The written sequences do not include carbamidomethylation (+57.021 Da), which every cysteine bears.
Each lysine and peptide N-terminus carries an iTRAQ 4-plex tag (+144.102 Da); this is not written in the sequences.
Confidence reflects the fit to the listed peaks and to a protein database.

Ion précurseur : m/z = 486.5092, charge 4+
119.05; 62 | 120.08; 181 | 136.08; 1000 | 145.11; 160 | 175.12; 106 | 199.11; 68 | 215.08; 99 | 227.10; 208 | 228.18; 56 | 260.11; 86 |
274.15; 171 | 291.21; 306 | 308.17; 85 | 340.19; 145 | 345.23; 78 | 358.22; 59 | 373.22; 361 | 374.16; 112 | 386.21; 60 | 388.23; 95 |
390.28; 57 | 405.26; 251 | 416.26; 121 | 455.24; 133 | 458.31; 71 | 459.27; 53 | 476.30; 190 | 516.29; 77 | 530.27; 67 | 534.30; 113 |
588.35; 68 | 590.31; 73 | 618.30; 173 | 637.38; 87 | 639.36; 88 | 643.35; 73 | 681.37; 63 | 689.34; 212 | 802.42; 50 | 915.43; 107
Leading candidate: YFYAPELLYYANK, probability 99%
Modified residues: only the fixed ones; Elemental formula: C91[13C]6H135N17[15N]2O23; Monoisotopic mass: 1942.0120 Da; Precursor error: -2.2 ppm; Cleavages seen: 10 of 12; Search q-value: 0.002; Organism: Bos taurus; Precursor neutral mass: 1942.008 Da; Specificity: one end was not made by the enzyme; Order taken from the database: P5-E6
Annotation:
ion	m/z
immonium Y	136.08
y1	291.21
y2	405.26
b4	689.34
int. PE	227.10
y3	476.30
immonium F	120.08
b3	618.30
cleaved tag	145.11
int. PEL	340.19
b2	455.24
b6	915.43
y2-NH3	388.23
y4	639.36
b1	308.17
a3	590.31
int. PE-CO	199.11
y3-NH3	459.27
y5	802.42

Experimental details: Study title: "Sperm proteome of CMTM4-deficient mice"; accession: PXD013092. The analysed material came from Mus musculus. Recorded for this sample: material: sperm; itraq mix: Cmtm4 knockout and wild type. Peptides were generated by digestion with trypsin. Instrument for these spectra: Q Exactive.